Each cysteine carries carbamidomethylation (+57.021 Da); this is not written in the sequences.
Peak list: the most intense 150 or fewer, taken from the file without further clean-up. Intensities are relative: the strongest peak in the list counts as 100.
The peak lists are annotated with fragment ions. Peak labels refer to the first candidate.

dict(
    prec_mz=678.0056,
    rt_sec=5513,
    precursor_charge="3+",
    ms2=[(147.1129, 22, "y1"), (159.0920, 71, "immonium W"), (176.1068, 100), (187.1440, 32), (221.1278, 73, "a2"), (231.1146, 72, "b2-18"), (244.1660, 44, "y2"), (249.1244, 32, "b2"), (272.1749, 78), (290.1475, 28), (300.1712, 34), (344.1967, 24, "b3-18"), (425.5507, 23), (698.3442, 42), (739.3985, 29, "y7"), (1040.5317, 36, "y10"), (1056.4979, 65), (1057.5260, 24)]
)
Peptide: FTILDSEWTEASGHLTPK
How sure: probable
PTMs: none | Formula: C92H138N22O30 | Monoisotopic mass: 2030.9949 Da | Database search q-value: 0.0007 | Measured neutral mass: 2030.995 Da | Order not shown by the fragments: F1-T2, I3-W8, T9-A11, S12-T16

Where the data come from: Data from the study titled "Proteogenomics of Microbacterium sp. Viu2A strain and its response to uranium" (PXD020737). The material is from Microbacterium sp. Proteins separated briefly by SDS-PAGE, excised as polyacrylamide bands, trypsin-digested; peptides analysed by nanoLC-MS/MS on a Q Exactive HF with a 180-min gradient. Sample conditions: strain: Viu2A. enzyme=trypsin. MS/MS acquired on Q Exactive HF.